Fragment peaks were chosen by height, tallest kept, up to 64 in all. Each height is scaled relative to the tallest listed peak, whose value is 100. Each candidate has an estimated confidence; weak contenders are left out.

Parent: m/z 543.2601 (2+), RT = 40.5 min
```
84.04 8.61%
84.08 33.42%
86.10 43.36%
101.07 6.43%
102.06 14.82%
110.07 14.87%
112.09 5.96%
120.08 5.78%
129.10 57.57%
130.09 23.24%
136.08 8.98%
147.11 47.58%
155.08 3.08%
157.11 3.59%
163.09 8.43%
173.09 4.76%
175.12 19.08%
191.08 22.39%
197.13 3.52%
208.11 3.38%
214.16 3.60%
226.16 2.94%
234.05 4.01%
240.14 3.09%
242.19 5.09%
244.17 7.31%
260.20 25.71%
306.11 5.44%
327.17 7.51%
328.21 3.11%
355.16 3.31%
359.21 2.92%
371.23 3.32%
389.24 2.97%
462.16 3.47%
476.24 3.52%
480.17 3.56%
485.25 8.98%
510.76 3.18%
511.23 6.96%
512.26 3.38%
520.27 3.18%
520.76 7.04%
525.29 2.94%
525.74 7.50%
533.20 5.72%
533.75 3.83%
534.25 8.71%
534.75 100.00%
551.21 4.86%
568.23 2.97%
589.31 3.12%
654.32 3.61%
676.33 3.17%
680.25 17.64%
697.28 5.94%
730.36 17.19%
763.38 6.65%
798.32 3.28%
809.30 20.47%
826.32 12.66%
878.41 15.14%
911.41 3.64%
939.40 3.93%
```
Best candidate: unassigned
Precursor neutral mass: 1084.506 Da

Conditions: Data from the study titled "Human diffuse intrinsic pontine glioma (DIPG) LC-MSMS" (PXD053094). Sample organism: Homo sapiens. Protease used: trypsin. Acquired on Q Exactive HF with HCD.